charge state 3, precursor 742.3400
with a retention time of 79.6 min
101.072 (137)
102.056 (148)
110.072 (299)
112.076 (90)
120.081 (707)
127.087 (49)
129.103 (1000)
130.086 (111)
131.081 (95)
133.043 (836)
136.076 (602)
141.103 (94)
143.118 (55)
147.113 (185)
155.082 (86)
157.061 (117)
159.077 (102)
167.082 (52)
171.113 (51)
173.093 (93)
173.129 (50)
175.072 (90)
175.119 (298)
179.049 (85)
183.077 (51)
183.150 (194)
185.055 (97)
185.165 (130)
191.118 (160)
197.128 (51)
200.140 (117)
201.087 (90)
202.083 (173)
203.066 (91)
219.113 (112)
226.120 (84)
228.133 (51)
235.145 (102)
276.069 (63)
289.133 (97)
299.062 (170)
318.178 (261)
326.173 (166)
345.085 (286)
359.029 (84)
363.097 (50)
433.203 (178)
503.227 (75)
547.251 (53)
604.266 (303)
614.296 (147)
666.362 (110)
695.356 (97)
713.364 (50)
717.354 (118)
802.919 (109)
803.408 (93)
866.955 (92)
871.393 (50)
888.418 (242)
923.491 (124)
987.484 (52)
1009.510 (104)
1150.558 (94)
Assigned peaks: 147.11 y(1), 131.08 y(2)^2, 318.18 y(3), 433.20 y(4), 547.25 y(5), 604.27 y(6), 717.35 y(7), 888.42 y(9), 987.48 y(10), 1150.56 y(11), 203.07 b(2), 363.10 b(3), 129.10 y(1)-H2O, 130.09 y(1)-NH3, 871.39 y(9)-NH3, 185.06 b(2)-H2O, 345.09 b(3)-H2O, 175.07 a(2), 326.17 internal PLD, 503.23 internal DC[+57.0215]KV, 614.30 internal PLDC[+57.0215]K, 713.36 internal PLDC[+57.0215]KV, 133.04 immonium C(cam), 136.08 immonium Y
Top hit: DSC[+57.0215]PLDC[+57.0215]KVYVGNLGNN[+0.9840]GNK
Confidence: 0.98
Modifications: carbamidomethylation on C3, carbamidomethylation on C7 and deamidation on N17; Molecular formula: C91H145N27O34S2; Error: +4.2 ppm; Intensity explained: 51%; Backbone bonds with an ion: 12 of 19; Order not shown by the fragments: D1-S2, P4-V9, G12-N13

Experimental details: Taxonomy: Homo sapiens. Conditions of this sample: material: peripheral blood mononuclear cells; treatment: inflammatory stimulation; extract: nuclear proteins; method: Q Exactive LC-MS/MS. The proteins were cleaved with trypsin. Spectra were acquired by HCD fragmentation.